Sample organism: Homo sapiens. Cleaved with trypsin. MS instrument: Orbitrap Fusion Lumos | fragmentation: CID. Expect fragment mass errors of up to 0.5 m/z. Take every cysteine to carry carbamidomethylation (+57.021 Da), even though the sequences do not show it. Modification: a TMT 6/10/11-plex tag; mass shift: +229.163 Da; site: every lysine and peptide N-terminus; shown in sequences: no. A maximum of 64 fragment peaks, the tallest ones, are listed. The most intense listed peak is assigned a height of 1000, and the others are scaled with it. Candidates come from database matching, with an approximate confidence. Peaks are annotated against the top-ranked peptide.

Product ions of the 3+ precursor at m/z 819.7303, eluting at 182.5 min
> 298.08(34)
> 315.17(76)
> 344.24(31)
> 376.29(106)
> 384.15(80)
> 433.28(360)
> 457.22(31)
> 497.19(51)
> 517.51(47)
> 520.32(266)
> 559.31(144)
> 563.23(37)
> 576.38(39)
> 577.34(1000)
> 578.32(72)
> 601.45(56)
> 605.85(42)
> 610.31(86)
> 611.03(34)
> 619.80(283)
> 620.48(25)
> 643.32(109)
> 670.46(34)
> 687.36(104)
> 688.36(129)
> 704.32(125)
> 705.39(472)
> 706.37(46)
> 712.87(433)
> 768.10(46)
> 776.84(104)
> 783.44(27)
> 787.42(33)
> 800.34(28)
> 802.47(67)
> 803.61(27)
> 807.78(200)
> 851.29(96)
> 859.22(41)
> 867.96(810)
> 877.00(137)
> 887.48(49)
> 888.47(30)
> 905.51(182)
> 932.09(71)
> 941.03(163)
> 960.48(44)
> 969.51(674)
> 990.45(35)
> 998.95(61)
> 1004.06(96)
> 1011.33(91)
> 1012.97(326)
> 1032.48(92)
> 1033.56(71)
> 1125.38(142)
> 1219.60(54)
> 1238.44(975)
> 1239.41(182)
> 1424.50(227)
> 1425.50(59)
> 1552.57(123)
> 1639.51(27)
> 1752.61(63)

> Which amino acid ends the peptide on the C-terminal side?
That is lysine (K).

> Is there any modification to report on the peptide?
No, none to report.

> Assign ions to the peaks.
577.34  y4+
1238.44  b8+
867.96  b12-H2O++
969.51  b14++
705.39  y5+
712.87  b9++
433.28  y2+
1012.97  b15++
619.80  b8++
520.32  y3+
1424.50  b9+
905.51  y7+
1239.41  b8+ 13C
941.03  b13++
559.31  y4-H2O+
1125.38  b7+
877.00  b12++
688.36  y5-NH3+
704.32  b4+
1552.57  b10+
376.29  y1+
776.84  b10++
687.36  y5-H2O+
1004.06  b15-H2O++
851.29  b5+
1032.48  b16-H2O++
1011.33  b6+
610.31  y9++
578.32  y4+ 13C
932.09  b13-H2O++
1752.61  b12+
1425.50  b9+ 13C
601.45  y9-H2O++
1219.60  y9+
887.48  y7-H2O+
517.51  y8++
706.37  y5+ 13C
960.48  b14-H2O++
563.23  b7++
990.45  y15-H2O++

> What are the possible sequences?
  DDDEFCNIWQSLQGSGK	firm, 99%

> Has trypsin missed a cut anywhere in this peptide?
None.

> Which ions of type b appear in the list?
b4, b5, b6, b7, b8, b9, b10, b12, b13, b14 and b15.

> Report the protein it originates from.
5'-3' exoribonuclease 1 (XRN1, Q8IZH2), residues 1229 to 1245.

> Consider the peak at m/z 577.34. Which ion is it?
That's y4+ at m/z 577.34, in other words the last 4 residues (GSGK), charge 1+.